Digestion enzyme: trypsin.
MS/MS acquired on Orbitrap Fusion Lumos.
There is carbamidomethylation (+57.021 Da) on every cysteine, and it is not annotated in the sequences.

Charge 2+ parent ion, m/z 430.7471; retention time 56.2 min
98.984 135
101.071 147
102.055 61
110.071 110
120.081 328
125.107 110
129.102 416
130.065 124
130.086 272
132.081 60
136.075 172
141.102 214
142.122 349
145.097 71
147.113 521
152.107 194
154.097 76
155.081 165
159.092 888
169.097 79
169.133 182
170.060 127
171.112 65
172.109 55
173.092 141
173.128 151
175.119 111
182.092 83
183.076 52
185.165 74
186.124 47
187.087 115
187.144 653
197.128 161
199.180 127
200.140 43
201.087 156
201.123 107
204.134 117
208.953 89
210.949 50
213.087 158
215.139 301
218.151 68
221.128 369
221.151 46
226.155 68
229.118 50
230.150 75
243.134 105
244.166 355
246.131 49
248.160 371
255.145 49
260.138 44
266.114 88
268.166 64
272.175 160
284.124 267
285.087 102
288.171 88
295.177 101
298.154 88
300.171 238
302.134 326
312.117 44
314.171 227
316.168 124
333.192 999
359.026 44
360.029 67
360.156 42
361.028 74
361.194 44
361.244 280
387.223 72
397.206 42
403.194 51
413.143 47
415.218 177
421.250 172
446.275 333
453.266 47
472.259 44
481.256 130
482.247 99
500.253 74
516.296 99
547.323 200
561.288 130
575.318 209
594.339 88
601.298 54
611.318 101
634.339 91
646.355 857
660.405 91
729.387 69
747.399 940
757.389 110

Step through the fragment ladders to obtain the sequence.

The 2+ precursor at m/z 430.7471 corresponds to a neutral mass of 859.480 Da.

y series, read from the C-terminus, beginning at water plus a proton (19.018):
y1 147.113: +128.095 = K
y2 333.192: +186.079 = W
y3 446.275: +113.083 = L/I
y4 575.318: +129.043 = E
y5 646.355: +71.037 = A
y6 747.399: +101.044 = T
Mass difference, last y ion to MH+: 113.09 = L/I

b ions: N-terminus first, starting mass one proton (1.007):
b2 215.139: +214.132 = possibly L/I + T
b4 415.218: +200.079 = possibly A + E
Delta mass, final b ion to full peptide (MH+ minus water): 427.26 = residues not identified by this step

The match is the peptide LTAEIWK. Its calculated mass is 859.480 Da. The masses do not tell L from I, so that choice is not read from the ladders.

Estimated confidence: 0.99
Peaks accounted for: y2 333.192; y6 747.399; imm W 159.092; y5 646.355; a2 187.144; y1 147.113; y1-H2O 129.102; y3 446.275; internal-TAE 302.134; b2 215.139; y1-NH3 130.086; internal-TAE-H2O 284.124; internal-AEI 314.171; y4 575.318; b4 415.218; b2-H2O 197.128; y2-NH3 316.168; internal-AEIW 500.253; a4 387.223; y6-H2O 729.387; b3-H2O 268.166; imm E 102.055; b4-H2O 397.206